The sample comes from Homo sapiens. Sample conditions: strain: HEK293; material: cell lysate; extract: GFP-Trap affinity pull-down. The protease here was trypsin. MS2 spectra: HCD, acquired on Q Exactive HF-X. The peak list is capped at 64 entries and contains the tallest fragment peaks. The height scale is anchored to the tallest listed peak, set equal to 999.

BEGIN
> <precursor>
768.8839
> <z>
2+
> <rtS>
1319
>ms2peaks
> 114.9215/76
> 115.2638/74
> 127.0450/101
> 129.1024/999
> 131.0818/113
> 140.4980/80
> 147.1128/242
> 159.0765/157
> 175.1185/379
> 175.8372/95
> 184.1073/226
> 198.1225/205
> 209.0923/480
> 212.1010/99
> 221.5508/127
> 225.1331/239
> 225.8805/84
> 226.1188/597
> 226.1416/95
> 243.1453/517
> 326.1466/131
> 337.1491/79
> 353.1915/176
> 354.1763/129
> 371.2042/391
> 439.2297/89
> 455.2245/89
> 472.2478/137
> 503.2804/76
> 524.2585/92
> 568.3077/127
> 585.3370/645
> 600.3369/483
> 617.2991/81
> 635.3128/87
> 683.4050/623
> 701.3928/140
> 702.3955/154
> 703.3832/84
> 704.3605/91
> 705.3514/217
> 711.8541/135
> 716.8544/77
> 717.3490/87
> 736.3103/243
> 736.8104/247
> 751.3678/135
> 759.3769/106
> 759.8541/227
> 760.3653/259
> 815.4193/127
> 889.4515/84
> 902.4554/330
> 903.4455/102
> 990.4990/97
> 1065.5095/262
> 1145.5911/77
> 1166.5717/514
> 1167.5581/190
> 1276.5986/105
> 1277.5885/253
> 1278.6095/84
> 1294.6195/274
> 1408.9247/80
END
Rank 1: NKQTYSTEPNNLK - 99%
Modifications: none
Explained intensity: 56%
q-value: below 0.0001
From protein: Large ribosomal subunit protein eL28 (RPL28, P46779)
Protein's organism: Homo sapiens
Fragment ions: 129.1024 is y1-18 | 147.1128 is y1 | 184.1073 is int PN-28 | 212.1010 is int PN | 225.1331 is b2-18 | 226.1188 is b2-17 | 243.1453 is b2 | 326.1466 is int PNN | 353.1915 is b3-18 | 354.1763 is b3-17 | 371.2042 is b3 | 439.2297 is int PNNL | 455.2245 is b4-17 | 472.2478 is b4 | 524.2585 is y9-18(2+) | 568.3077 is y5-17 | 585.3370 is y5 | 617.2991 is b5-18 | 635.3128 is b5 | 711.8541 is y12(2+) | 760.3653 is parent-17(2+) | 815.4193 is y7 | 902.4554 is y8 | 1065.5095 is y9 | 1166.5717 is y10 | 1276.5986 is y11-18 | 1277.5885 is b11 | 1294.6195 is y11